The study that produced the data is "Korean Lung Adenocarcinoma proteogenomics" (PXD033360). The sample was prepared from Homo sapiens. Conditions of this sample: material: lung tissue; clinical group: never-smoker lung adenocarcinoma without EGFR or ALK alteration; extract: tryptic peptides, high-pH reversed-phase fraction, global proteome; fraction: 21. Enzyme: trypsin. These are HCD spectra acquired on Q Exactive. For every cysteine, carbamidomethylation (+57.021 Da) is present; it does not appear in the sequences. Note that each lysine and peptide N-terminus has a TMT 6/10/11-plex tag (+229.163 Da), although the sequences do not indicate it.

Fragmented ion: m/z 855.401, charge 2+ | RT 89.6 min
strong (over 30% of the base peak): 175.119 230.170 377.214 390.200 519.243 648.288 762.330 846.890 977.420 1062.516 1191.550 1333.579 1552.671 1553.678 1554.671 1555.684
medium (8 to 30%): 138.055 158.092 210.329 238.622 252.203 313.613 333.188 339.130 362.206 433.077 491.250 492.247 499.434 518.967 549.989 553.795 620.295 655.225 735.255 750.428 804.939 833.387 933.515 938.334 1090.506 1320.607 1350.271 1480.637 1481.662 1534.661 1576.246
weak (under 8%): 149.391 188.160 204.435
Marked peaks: y1 at 175.119, y3 at 377.214, y4 at 492.247, y5 at 620.295, y9 at 1062.516, y10 at 1191.550, y11 at 1320.607, b1 at 390.200, b2 at 519.243, b3 at 648.288, b4 at 762.330, b6 at 977.420, b7 at 1090.506, b9 at 1333.579, y1-NH3 at 158.092, a1 at 362.206, a2 at 491.250, precursor-NH3(2+) at 846.890, whole tag at 230.170
Shortlist: {"CEENTNLQDTTR": "very strong"}
Modified residues: only the fixed ones
Chemical formula: C64[13C]4H113N20[15N]O28S
Explained intensity: 59%
Bonds covered: 9 of 11
Protein match: Dedicator of cytokinesis protein 4 (DOCK4, Q8N1I0)
Organism: Homo sapiens
Stretches of unproven order: T5-N6